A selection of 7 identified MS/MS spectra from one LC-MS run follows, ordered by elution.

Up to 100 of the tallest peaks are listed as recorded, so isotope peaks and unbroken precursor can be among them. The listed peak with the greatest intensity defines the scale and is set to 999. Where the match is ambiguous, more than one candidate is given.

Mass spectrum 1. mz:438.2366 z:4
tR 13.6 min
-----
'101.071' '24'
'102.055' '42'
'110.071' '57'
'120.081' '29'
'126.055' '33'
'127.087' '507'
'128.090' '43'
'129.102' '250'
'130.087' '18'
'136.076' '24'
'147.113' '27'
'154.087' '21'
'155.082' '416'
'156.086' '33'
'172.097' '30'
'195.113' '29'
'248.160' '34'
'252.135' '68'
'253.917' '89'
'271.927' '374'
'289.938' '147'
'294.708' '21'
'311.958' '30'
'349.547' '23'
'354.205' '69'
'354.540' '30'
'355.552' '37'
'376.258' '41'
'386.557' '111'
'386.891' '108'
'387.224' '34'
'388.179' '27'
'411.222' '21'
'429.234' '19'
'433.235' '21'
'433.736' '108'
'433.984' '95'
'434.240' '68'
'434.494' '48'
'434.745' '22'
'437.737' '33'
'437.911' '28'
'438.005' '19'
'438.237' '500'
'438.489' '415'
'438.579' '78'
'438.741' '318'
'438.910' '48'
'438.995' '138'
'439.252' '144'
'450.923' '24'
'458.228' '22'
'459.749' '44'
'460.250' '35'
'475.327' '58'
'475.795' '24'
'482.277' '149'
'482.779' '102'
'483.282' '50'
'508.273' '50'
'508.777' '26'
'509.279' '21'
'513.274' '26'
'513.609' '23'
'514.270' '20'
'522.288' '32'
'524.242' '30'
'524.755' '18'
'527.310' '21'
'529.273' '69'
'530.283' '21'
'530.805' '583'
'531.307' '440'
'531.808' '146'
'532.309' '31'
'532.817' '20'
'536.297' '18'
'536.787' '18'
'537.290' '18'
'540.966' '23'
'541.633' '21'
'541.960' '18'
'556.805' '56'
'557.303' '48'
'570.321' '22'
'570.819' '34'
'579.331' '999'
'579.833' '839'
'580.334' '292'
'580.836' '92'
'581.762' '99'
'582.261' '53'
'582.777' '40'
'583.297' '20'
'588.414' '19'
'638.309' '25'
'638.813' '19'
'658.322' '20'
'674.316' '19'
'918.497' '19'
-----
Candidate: (-17.03)-QHRAKEAQDDLVKTK
Assignment confidence: probable
Chemical formula: C74H124N24O25; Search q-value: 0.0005; Precursor neutral mass: 1748.917 Da
Annotated peaks: 101.071 -> Imm-Q | 102.055 -> Imm-E | 110.071 -> Imm-H | 129.102 -> y1-H2O+ | 130.087 -> y1-NH3+ | 147.113 -> y1+ | 248.160 -> y2+ | 294.708 -> y5++ | 376.258 -> y3+ | 388.179 -> b10+++ | 433.736 -> p-H2O++++ | 433.984 -> p-NH3++++ | 434.240 -> p-NH3++++ isotope | 434.494 -> p-NH3++++ 2nd isotope | 434.745 -> p-NH3++++ 3rd isotope | 438.237 -> p++++ | 438.489 -> p++++ isotope | 438.741 -> p++++ 2nd isotope | 438.995 -> p++++ 3rd isotope | 458.228 -> b4-H2O+ | 475.327 -> y4+ | 524.242 -> b9++ | 581.762 -> b10++ | 582.261 -> b10++ isotope | 588.414 -> y5+ | 638.309 -> b11++ | 638.813 -> b11++ isotope

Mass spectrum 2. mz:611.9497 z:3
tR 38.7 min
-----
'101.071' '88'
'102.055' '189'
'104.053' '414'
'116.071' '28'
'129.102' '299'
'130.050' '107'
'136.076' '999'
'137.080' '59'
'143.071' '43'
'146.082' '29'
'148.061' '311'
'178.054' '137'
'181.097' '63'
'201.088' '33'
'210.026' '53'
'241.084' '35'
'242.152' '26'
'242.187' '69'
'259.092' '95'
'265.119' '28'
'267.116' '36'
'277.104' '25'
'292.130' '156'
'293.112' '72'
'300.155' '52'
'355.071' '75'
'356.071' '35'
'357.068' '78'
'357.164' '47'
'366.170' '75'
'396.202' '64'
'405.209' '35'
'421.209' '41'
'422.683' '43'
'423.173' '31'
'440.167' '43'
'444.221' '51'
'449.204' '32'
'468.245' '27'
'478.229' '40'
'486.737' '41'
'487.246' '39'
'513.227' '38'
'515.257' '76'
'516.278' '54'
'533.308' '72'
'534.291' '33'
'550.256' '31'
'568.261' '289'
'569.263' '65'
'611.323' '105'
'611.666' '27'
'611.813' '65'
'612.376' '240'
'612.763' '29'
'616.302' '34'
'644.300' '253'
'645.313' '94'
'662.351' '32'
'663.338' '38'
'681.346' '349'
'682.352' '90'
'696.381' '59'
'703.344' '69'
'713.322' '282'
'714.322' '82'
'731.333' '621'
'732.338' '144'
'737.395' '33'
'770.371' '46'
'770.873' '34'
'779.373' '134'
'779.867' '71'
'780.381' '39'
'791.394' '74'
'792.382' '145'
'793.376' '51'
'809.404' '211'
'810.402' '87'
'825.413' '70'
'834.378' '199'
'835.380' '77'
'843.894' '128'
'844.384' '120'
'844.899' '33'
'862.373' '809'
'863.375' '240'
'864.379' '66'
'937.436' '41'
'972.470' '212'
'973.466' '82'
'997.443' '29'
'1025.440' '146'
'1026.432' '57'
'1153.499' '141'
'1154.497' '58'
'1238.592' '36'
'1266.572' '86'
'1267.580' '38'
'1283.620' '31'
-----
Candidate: SRAEAESMYQIKYEE
Assignment confidence: secure
Chemical formula: C78H120N20O29S; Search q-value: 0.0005; Precursor neutral mass: 1832.827 Da
Annotated peaks: 101.071 -> Imm-Q | 102.055 -> Imm-E | 104.053 -> Imm-M | 130.050 -> y1-H2O+ | 136.076 -> Imm-Y | 137.080 -> Imm-Y isotope | 148.061 -> y1+ | 201.088 -> int(AE) | 242.152 -> int(QI) | 242.187 -> int(IK) | 259.092 -> y2-H2O+ | 265.119 -> int(YE-CO) | 277.104 -> y2+ | 292.130 -> int(YQ) | 293.112 -> int(YE) | 357.164 -> b7-H2O++ | 366.170 -> b7++ | 396.202 -> y6-H2O++ | 405.209 -> y6++ | 421.209 -> int(KYE) | 422.683 -> b8-H2O++ | 423.173 -> b8-NH3++ | 440.167 -> y3+ | 444.221 -> b4+ | 478.229 -> y7-NH3++ | 486.737 -> y7++ | 513.227 -> b9++ | 515.257 -> b5+ | 533.308 -> int(YQIK) | 534.291 -> int(IKYE) | 550.256 -> y4-H2O+ | 568.261 -> y4+ | 569.263 -> y4+ isotope | 616.302 -> a6+ | 644.300 -> b6+ | 663.338 -> y5-H2O+ | 681.346 -> y5+ | 682.352 -> y5+ isotope | 713.322 -> b7-H2O+ | 714.322 -> b7-H2O+ isotope | 731.333 -> b7+ | 732.338 -> b7+ isotope | 770.371 -> b13-H2O++ | 770.873 -> b13-H2O++ isotope | 779.373 -> b13++ | 791.394 -> y6-H2O+ | 792.382 -> y6-NH3+ | 809.404 -> y6+ | 810.402 -> y6+ isotope | 834.378 -> a8+ | 835.380 -> a8+ isotope | 843.894 -> b14++ | 862.373 -> b8+ | 863.375 -> b8+ isotope | 864.379 -> b8+ 2nd isotope | 972.470 -> y7+ | 973.466 -> y7+ isotope | 997.443 -> a9+ | 1025.440 -> b9+ | 1153.499 -> b10+ | 1154.497 -> b10+ isotope | 1238.592 -> a11+ | 1266.572 -> b11+ | 1267.580 -> b11+ isotope

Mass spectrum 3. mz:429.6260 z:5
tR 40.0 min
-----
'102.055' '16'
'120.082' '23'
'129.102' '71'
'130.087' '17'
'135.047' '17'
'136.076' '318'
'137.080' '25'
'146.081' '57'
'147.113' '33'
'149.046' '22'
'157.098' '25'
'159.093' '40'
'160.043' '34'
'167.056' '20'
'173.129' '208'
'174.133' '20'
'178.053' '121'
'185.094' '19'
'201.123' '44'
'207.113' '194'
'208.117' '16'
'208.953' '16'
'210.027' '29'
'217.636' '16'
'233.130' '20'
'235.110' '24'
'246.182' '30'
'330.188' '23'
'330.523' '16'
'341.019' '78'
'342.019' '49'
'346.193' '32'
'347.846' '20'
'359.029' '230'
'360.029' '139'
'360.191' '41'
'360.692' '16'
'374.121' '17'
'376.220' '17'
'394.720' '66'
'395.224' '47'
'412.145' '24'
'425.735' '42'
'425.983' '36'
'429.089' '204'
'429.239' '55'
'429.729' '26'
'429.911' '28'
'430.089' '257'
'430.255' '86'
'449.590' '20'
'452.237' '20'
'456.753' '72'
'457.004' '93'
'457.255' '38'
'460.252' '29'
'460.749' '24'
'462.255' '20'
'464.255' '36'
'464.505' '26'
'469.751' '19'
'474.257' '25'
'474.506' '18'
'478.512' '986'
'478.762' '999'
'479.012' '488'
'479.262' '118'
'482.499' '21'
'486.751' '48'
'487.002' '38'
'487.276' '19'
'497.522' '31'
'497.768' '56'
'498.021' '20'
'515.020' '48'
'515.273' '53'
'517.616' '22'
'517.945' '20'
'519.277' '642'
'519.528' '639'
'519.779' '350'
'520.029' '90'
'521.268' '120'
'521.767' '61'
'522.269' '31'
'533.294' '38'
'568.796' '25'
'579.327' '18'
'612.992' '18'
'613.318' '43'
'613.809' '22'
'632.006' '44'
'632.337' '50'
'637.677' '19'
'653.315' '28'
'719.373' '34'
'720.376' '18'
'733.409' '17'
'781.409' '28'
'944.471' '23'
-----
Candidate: SIPRAHAWPSPYKDYEVK
Assignment confidence: secure
Chemical formula: C100H146N26O27; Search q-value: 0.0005; Precursor neutral mass: 2143.094 Da
Annotated peaks: 102.055 -> Imm-E | 129.102 -> y1-H2O+ | 130.087 -> y1-NH3+ | 136.076 -> Imm-Y | 137.080 -> Imm-Y isotope | 147.113 -> y1+ | 159.093 -> Imm-W | 173.129 -> a2+ | 174.133 -> a2+ isotope | 201.123 -> b2+ | 246.182 -> y2+ | 347.846 -> y8+++ | 460.252 -> b8++ | 460.749 -> b8++ isotope | 521.268 -> y8++ | 521.767 -> y8++ isotope | 522.269 -> y8++ 2nd isotope | 613.318 -> y10++ | 653.315 -> y5+ | 733.409 -> b7+ | 781.409 -> y6+ | 944.471 -> y7+

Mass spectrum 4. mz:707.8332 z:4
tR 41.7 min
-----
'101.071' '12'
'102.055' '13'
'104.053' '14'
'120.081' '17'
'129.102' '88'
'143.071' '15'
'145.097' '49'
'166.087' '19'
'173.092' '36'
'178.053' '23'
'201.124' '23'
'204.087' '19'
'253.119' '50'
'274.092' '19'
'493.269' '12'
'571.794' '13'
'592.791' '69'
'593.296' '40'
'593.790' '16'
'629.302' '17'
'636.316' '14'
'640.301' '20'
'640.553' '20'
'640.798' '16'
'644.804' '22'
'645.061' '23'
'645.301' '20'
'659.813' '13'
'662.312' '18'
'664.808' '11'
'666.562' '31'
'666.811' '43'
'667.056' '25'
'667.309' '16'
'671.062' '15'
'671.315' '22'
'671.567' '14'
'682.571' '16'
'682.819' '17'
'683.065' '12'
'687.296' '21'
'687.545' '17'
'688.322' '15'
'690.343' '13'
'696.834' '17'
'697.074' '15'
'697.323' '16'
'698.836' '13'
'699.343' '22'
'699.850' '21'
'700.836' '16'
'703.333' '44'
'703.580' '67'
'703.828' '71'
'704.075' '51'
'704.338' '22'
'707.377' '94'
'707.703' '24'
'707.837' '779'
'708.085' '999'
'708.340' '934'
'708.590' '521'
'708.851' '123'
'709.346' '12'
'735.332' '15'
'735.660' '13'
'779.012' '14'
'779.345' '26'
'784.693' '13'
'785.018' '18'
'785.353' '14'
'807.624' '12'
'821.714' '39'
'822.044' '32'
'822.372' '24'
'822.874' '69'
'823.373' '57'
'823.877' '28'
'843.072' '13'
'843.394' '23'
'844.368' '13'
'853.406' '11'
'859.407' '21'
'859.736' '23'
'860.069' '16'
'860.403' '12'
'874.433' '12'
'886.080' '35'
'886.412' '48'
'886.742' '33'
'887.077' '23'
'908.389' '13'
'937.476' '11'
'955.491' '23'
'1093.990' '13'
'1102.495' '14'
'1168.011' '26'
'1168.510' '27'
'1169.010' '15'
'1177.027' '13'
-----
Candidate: TAEKRLEGQEEEEDNRDSSMKLSF
Assignment confidence: secure
Chemical formula: C115H186N34O47S; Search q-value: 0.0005; Precursor neutral mass: 2827.304 Da
Annotated peaks: 101.071 -> Imm-Q | 102.055 -> Imm-E | 104.053 -> Imm-M | 120.081 -> Imm-F | 145.097 -> a2+ | 166.087 -> y1+ | 173.092 -> b2+ | 253.119 -> y2+ | 571.794 -> b10++ | 592.791 -> y10++ | 593.296 -> y10++ isotope | 636.316 -> b11++ | 664.808 -> y22++++ | 682.571 -> y23++++ | 682.819 -> y23++++ isotope | 683.065 -> y23++++ 2nd isotope | 700.836 -> b12++ | 703.333 -> p-H2O++++ | 703.580 -> p-NH3++++ | 703.828 -> p-NH3++++ isotope | 704.075 -> p-NH3++++ 2nd isotope | 707.837 -> p++++ | 708.085 -> p++++ isotope | 708.340 -> p++++ 2nd isotope | 708.590 -> p++++ 3rd isotope | 735.332 -> b19+++ | 735.660 -> b19+++ isotope | 779.012 -> b20+++ | 779.345 -> y13++ | 821.714 -> b21+++ | 822.044 -> b21+++ isotope | 822.372 -> b21+++ 2nd isotope | 822.874 -> b14++ | 823.373 -> b14++ isotope | 823.877 -> b14++ 2nd isotope | 843.072 -> y21+++ | 859.407 -> b22+++ | 859.736 -> b22+++ isotope | 860.069 -> b22+++ 2nd isotope | 860.403 -> b22+++ 3rd isotope | 886.080 -> y22+++ | 886.412 -> y22+++ isotope | 886.742 -> y22+++ 2nd isotope | 887.077 -> y22+++ 3rd isotope | 908.389 -> y15++ | 1093.990 -> b19-NH3++ | 1102.495 -> b19++ | 1168.011 -> b20++ | 1168.510 -> b20++ isotope | 1169.010 -> b20++ 2nd isotope

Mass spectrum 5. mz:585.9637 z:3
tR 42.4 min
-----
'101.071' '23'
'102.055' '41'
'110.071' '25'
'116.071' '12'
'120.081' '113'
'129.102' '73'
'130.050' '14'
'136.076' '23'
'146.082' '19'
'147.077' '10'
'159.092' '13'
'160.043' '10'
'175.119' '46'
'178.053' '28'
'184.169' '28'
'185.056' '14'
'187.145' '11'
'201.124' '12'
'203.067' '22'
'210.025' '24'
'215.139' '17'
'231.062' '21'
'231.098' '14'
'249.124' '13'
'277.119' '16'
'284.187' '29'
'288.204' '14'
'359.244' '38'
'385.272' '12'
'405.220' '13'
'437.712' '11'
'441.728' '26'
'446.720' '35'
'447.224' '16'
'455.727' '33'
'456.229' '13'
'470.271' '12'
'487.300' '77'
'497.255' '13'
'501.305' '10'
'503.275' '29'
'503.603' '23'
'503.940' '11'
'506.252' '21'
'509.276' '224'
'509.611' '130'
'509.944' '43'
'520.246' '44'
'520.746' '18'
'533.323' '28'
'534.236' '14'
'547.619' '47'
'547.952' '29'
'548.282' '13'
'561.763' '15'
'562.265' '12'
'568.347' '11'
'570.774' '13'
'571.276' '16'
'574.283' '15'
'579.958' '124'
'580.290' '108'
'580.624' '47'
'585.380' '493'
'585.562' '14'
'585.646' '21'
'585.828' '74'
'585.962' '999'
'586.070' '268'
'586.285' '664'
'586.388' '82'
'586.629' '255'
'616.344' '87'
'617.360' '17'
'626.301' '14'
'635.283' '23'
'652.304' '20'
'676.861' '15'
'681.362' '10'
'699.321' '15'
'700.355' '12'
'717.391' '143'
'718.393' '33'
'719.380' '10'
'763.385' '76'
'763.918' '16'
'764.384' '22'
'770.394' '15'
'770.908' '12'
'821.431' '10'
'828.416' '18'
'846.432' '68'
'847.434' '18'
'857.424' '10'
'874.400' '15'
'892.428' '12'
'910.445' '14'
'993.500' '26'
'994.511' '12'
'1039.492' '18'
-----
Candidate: DDFRTKFETEQALR
Assignment confidence: secure
Chemical formula: C76H118N22O26; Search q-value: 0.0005; Precursor neutral mass: 1754.869 Da
Annotated peaks: 101.071 -> Imm-Q | 102.055 -> Imm-E | 120.081 -> Imm-F | 175.119 -> y1+ | 203.067 -> a2+ | 231.062 -> b2+ | 231.098 -> int(ET) | 249.124 -> int(FE-CO) | 277.119 -> int(FE) | 288.204 -> y2+ | 359.244 -> y3+ | 446.720 -> b7-H2O++ | 447.224 -> b7-H2O++ isotope | 455.727 -> b7++ | 456.229 -> b7++ isotope | 470.271 -> y4-NH3+ | 487.300 -> y4+ | 497.255 -> y8++ | 509.276 -> y12+++ | 509.611 -> y12+++ isotope | 509.944 -> y12+++ 2nd isotope | 520.246 -> b8++ | 520.746 -> b8++ isotope | 533.323 -> int(FRTK) | 534.236 -> b4+ | 547.619 -> y13+++ | 547.952 -> y13+++ isotope | 548.282 -> y13+++ 2nd isotope | 561.763 -> b9-H2O++ | 562.265 -> b9-H2O++ isotope | 570.774 -> b9++ | 571.276 -> b9++ isotope | 579.958 -> p-H2O+++ | 580.290 -> p-H2O+++ isotope | 580.624 -> p-H2O+++ 2nd isotope | 585.962 -> p+++ | 616.344 -> y5+ | 635.283 -> b5+ | 681.362 -> y11-NH3++ | 699.321 -> b11++ | 700.355 -> y6-NH3+ | 717.391 -> y6+ | 718.393 -> y6+ isotope | 763.385 -> b6+ | 764.384 -> b6+ isotope | 828.416 -> y7-H2O+ | 846.432 -> y7+ | 847.434 -> y7+ isotope | 892.428 -> b7-H2O+ | 910.445 -> b7+ | 993.500 -> y8+ | 994.511 -> y8+ isotope | 1039.492 -> b8+

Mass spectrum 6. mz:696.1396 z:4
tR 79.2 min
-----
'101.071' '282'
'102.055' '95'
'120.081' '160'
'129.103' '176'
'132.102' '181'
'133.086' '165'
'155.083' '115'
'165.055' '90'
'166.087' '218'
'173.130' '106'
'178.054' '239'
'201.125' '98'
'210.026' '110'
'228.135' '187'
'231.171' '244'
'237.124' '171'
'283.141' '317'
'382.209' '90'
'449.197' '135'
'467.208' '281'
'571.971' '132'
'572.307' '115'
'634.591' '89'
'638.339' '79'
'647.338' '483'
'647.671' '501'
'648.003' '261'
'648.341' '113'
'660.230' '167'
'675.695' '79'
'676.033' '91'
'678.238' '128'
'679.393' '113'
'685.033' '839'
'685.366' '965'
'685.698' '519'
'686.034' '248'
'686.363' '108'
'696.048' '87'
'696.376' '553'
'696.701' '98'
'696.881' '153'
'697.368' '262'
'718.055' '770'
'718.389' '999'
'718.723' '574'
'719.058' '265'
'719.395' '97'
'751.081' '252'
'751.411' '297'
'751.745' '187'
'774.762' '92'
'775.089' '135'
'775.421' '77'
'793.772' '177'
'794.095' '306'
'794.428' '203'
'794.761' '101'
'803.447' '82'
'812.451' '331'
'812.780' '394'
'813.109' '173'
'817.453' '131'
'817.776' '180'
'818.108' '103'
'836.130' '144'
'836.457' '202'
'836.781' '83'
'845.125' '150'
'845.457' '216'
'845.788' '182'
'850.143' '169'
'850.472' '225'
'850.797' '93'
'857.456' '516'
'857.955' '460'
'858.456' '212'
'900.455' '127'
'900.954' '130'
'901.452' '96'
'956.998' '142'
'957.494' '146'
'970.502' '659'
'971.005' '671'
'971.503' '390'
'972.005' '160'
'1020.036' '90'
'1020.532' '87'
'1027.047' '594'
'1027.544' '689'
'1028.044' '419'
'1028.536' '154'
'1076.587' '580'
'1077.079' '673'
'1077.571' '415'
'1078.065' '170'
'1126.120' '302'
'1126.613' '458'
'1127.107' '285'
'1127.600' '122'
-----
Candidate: LELRMVQSKRDIEDPEIVVQATVL
Assignment confidence: secure
Chemical formula: C121H209N33O39S; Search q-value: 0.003; Precursor neutral mass: 2780.529 Da
Annotated peaks: 101.071 -> Imm-Q | 102.055 -> Imm-E | 132.102 -> y1+ | 173.130 -> int(TV-CO) | 201.125 -> int(TV) | 228.135 -> int(VQ) | 231.171 -> y2+ | 571.971 -> b14+++ | 572.307 -> b14+++ isotope | 647.338 -> b16+++ | 647.671 -> b16+++ isotope | 648.003 -> b16+++ 2nd isotope | 648.341 -> b16+++ 3rd isotope | 685.033 -> b17+++ | 685.366 -> b17+++ isotope | 685.698 -> b17+++ 2nd isotope | 686.034 -> b17+++ 3rd isotope | 718.055 -> b18+++ | 718.389 -> b18+++ isotope | 718.723 -> b18+++ 2nd isotope | 719.058 -> b18+++ 3rd isotope | 751.081 -> b19+++ | 751.411 -> b19+++ isotope | 751.745 -> b19+++ 2nd isotope | 793.772 -> b20+++ | 817.453 -> b21+++ | 857.456 -> b14++ | 857.955 -> b14++ isotope | 858.456 -> b14++ 2nd isotope | 970.502 -> b16++ | 971.005 -> b16++ isotope | 971.503 -> b16++ 2nd isotope | 972.005 -> b16++ 3rd isotope | 1027.047 -> b17++ | 1027.544 -> b17++ isotope | 1028.044 -> b17++ 2nd isotope | 1076.587 -> b18++ | 1126.120 -> b19++ | 1126.613 -> y20-H2O++ | 1127.107 -> y20-H2O++ isotope | 1127.600 -> y20-H2O++ 2nd isotope

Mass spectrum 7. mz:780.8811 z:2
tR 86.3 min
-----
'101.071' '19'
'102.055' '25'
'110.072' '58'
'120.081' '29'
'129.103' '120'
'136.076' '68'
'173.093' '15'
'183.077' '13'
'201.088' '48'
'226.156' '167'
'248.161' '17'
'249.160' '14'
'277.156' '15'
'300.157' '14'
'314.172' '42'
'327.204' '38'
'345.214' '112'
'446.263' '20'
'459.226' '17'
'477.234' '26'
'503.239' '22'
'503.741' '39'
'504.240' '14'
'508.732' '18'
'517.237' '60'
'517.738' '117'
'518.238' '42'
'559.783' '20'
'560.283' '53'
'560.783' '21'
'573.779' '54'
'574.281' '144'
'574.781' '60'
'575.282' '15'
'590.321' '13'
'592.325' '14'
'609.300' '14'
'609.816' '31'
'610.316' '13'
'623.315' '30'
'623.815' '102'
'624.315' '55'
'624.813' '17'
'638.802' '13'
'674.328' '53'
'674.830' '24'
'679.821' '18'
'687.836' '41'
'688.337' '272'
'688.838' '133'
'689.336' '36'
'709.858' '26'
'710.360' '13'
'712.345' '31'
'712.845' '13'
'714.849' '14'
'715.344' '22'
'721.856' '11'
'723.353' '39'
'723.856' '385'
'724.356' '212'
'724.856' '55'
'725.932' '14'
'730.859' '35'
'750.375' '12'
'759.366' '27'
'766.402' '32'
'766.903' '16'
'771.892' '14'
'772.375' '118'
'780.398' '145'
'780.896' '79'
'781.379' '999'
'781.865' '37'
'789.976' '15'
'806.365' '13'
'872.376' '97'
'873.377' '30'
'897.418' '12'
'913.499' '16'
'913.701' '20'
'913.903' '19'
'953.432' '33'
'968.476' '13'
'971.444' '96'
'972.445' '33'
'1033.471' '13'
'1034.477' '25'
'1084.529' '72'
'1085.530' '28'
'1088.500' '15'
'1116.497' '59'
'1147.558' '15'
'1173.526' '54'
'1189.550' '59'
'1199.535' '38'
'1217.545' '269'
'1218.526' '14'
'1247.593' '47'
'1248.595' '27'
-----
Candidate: EALYLVC(+57.02)GERGFF
Assignment confidence: secure
Chemical formula: C72H105N17O20S; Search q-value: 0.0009; Precursor neutral mass: 1559.748 Da
Annotated peaks: 102.055 -> a1+ | 120.081 -> Imm-F | 136.076 -> Imm-Y | 173.093 -> a2+ | 183.077 -> b2-H2O+ | 201.088 -> b2+ | 314.172 -> b3+ | 459.226 -> b4-H2O+ | 477.234 -> b4+ | 590.321 -> b5+ | 712.345 -> y6+ | 772.375 -> p-NH3++ | 872.376 -> y7+ | 873.377 -> y7+ isotope | 953.432 -> y8-H2O+ | 971.444 -> y8+ | 972.445 -> y8+ isotope | 1084.529 -> y9+ | 1085.530 -> y9+ isotope | 1247.593 -> y10+ | 1248.595 -> y10+ isotope

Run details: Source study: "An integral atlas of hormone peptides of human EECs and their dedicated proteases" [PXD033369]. The biological source of the sample is Homo sapiens. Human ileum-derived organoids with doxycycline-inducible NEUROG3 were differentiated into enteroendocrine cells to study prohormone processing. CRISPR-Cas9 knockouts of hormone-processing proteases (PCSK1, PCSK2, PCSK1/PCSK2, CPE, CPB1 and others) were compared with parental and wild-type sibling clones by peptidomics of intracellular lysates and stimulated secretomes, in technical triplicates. Conditions of this sample: genotype: wild type. There was no protease digestion in this experiment. Instrument: Orbitrap Exploris 480.